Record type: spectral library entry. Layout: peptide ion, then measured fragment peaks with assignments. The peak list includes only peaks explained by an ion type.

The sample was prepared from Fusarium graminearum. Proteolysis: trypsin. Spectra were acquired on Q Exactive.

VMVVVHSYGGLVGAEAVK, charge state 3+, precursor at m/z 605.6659
(203.122 100) = a(2)
(574.322 53) = y(6)
(231.117 46) = b(2)
(1150.612 44) = y(12)
(644.844 36) = y(13)^2 isotope
(644.343 35) = y(13)^2
(673.392 26) = y(7)
(1063.578 24) = y(11)
(900.511 24) = y(10)
(136.076 21) = Imm-Y
(793.447 21) = y(16)^2 isotope
(776.406 20) = b(16)-H2O^2
(193.098 17) = internal YG-CO
(1029.521 17) = b(10)
(237.135 16) = internal VH
(221.092 15) = internal YG
(329.146 14) = internal GAEA
(1142.608 14) = b(11)
(792.943 13) = y(16)^2
(1288.681 12) = y(13) isotope
(246.182 12) = y(2)
(317.219 12) = y(3)
(743.402 11) = y(15)^2
(435.273 11) = internal VVVH
(147.113 11) = y(1)
(330.190 11) = b(3)
(336.204 11) = internal VVH
(635.336 11) = y(13)-H2O^2
(171.150 10) = internal VV-CO
(1287.673 10) = y(13)
(446.261 10) = y(4)
(199.145 10) = internal VV
(225.098 9) = internal HS
(129.102 8) = y(1)-H2O
(201.088 8) = internal AE
(130.087 8) = y(1)-NH3
(783.934 7) = y(16)-H2O^2
(693.875 7) = y(14)^2
(258.108 7) = internal GAE
(324.167 7) = internal VHS
Reliability: very high, 99%

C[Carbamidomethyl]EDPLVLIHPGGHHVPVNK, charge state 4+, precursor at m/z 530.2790
(457.279 100) = y(4)
(585.291 54) = internal PGGHHV
(262.086 49) = a(2)
(261.156 47) = y(2)
(405.108 38) = b(3)
(521.284 36) = y(10)^2
(1041.563 36) = y(10)
(486.222 31) = internal PGGHH
(326.172 26) = internal DPL
(290.081 25) = b(2)
(310.213 22) = internal PLV
(147.113 20) = y(1)
(311.172 20) = internal PVN
(714.312 20) = b(6)
(752.934 16) = y(14)^2 isotope
(364.235 16) = internal LIH
(244.130 15) = y(2)-NH3
(556.348 15) = y(5)
(589.815 14) = y(11)^2
(703.397 13) = y(13)^2 isotope
(349.163 13) = internal HPGG
(423.298 12) = internal PLVL
(615.244 12) = b(5)
(425.239 12) = internal DPLV
(827.399 12) = b(7)
(702.899 12) = y(13)^2
(752.436 11) = y(14)^2
(704.342 9) = b(13)-H2O^2
(387.099 9) = b(3)-H2O
Reliability: very high, 99%

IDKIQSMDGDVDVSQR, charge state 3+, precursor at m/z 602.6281
(604.307 100) = y(5)
(990.450 68) = y(9)
(489.280 64) = y(4)
(390.210 45) = y(3)
(703.373 34) = y(6)
(875.419 25) = y(8)
(288.083 21) = internal DGD
(818.403 21) = y(7)
(187.108 14) = internal VS
(1103.512 14) = b(10)
(175.120 12) = y(1)
(685.391 12) = b(6)
(357.215 11) = b(3)
(470.299 11) = b(4)
(244.130 10) = internal DK
(1208.522 9) = y(11)
(452.288 8) = b(4)-H2O
(973.423 6) = y(9)-NH3
(339.203 6) = b(3)-H2O
(216.098 6) = internal QS
(373.183 6) = y(3)-NH3
(303.178 6) = y(2)
(387.151 6) = internal DGDV
(598.358 6) = b(5)
(229.119 6) = b(2)
(191.085 5) = internal SM-CO
(846.902 5) = y(15)^2
(816.428 5) = b(7)
(215.103 5) = internal DV
(667.383 5) = b(6)-H2O
(789.385 5) = y(14)^2
(286.151 5) = y(2)-NH3
(242.150 5) = internal IQ
(201.124 4) = a(2)
(972.436 4) = y(9)-H2O
(1121.491 4) = y(10)
(173.056 4) = internal DG
(485.272 4) = internal DKIQ
(587.284 4) = y(5)-NH3
(1317.607 3) = b(12)
(586.291 3) = y(5)-H2O
(419.124 3) = internal MDGD
(145.061 3) = internal DG-CO
(1319.547 3) = y(12)-NH3
(1085.493 3) = b(10)-H2O
(219.081 3) = internal SM
Reliability: very high, 99%

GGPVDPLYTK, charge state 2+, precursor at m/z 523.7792
(621.363 100) = y(5)
(169.134 87) = internal PV-CO
(736.390 49) = y(6)
(212.103 36) = b(3)
(466.760 34) = y(8)^2
(312.156 31) = internal PVD
(411.225 27) = y(3)
(835.459 26) = y(7)
(248.161 26) = y(2)
(283.177 24) = a(4)
(197.129 21) = internal PV
(211.145 17) = internal PL
(147.113 14) = y(1)
(86.097 14) = Imm-L/I
(326.171 13) = internal DPL
(129.103 12) = y(1)-H2O
(374.208 12) = internal PLY
(115.051 9) = b(2)
(136.076 8) = Imm-Y
(155.082 8) = internal GP
(127.087 7) = internal GP-CO
(84.082 7) = Imm-K-NH3
(489.237 6) = internal DPLY
(130.087 6) = y(1)-NH3
(475.257 6) = internal PLYT
(230.150 5) = y(2)-H2O
(603.355 5) = y(5)-H2O
(87.056 5) = a(2)
(183.149 5) = internal PL-CO
(718.381 3) = y(6)-H2O
(425.242 3) = internal VDPL
(369.177 3) = internal GPVD
(685.358 3) = internal PVDPLY
(265.119 2) = internal YT
(254.151 2) = internal GPV
(311.174 2) = b(4)
(74.061 2) = Imm-T
Reliability: very high, 99%

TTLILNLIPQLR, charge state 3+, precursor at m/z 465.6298
(513.316 100) = y(4)
(226.119 10) = internal PQ
(257.161 9) = y(4)^2
(298.177 8) = b(3)-H2O
(175.121 8) = y(1)
(429.271 8) = b(4)
(316.187 7) = b(3)
(496.290 6) = y(4)-NH3
(341.220 6) = internal ILN
(228.135 5) = internal LN
(639.377 5) = b(6)-NH3
(638.389 4) = b(6)-H2O
(656.401 4) = b(6)
(416.263 4) = y(3)
(199.181 4) = internal LI-CO
(769.485 4) = b(7)
(542.357 4) = b(5)
(227.176 4) = internal LI
(339.203 4) = internal IPQ
(203.103 3) = b(2)
(626.399 3) = y(5)
(454.305 3) = internal LILN
(288.204 3) = y(2)
(185.093 3) = b(2)-H2O
(524.344 3) = b(5)-H2O
(401.275 3) = a(4)
(411.263 2) = b(4)-H2O
(399.236 2) = y(3)-NH3
(175.108 2) = a(2)
(271.178 2) = y(2)-NH3
(158.093 2) = y(1)-NH3
(198.124 2) = internal PQ-CO
(215.140 2) = internal TL
(739.484 2) = y(6)
(328.225 2) = internal TLI
(248.648 1) = y(4)-NH3^2
Reliability: very high, 99%

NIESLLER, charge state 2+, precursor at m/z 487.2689
(200.140 100) = a(2)
(746.406 68) = y(6)
(86.097 56) = Imm-L/I
(617.363 31) = y(5)
(183.113 17) = internal SL-H2O
(175.120 17) = y(1)
(228.135 15) = b(2)
(728.395 13) = y(6)-H2O
(417.247 9) = y(3)
(201.124 7) = internal SL
(304.162 6) = y(2)
(530.331 6) = y(4)
(243.135 4) = internal IE
(102.056 3) = Imm-E
(312.157 3) = internal IES-H2O
(211.108 3) = b(2)-NH3
(330.167 3) = internal IES
(287.134 3) = y(2)-NH3
(215.140 3) = internal IE-CO
(87.056 3) = a(1)
(173.129 3) = internal SL-CO
(84.045 2) = Imm-E-H2O
(357.178 2) = b(3)
(400.220 2) = y(3)-NH3
(340.152 2) = b(3)-NH3
(859.490 2) = y(7)
(158.093 2) = y(1)-NH3
(443.253 2) = internal IESL
(112.088 1) = Imm-R-NH3
Reliability: very high, 99%